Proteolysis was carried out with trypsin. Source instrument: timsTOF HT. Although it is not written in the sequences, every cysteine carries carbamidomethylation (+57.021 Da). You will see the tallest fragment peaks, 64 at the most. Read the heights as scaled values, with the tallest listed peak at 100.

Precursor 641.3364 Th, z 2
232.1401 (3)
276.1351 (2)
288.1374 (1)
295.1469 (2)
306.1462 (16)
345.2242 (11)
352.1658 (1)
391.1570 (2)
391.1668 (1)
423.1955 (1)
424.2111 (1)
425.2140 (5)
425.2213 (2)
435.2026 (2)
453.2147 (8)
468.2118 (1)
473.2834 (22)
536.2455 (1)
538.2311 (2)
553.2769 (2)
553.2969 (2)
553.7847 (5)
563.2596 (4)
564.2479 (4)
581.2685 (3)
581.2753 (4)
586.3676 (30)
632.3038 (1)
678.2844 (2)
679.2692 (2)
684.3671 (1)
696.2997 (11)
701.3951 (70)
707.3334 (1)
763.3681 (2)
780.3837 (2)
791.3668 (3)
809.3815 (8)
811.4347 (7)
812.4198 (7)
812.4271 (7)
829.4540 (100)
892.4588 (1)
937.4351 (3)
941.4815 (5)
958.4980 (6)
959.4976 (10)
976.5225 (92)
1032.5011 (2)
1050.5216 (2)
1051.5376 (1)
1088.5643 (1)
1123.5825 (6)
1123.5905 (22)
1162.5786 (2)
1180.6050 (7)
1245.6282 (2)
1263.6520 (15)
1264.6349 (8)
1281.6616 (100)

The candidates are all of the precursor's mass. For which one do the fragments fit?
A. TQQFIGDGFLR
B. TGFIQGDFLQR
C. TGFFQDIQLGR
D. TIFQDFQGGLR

It's C: TGFFQDIQLGR.

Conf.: 99%
Peak identities: 232.14: y2, 345.22: y3, 473.28: y4, 586.37: y5, 701.40: y6, 829.45: y7, 976.52: y8, 1123.59: y9, 1180.61: y10, 306.15: b3, 453.21: b4, 581.27: b5, 696.30: b6, 809.38: b7, 937.44: b8, 1050.52: b9, 684.37: y6-NH3, 811.43: y7-H2O, 812.43: y7-NH3, 959.50: y8-NH3, 553.30: y9-H2O 2+, 553.78: y9-NH3 2+, 288.14: b3-H2O, 435.20: b4-H2O, 563.26: b5-H2O, 564.25: b5-NH3, 678.28: b6-H2O, 679.27: b6-NH3, 791.37: b7-H2O, 425.22: a4, 553.28: a5, 1281.66: precursor, 276.14: internal-FQ, 295.15: internal-FF, 352.17: internal-GFF, 538.23: internal-FFQD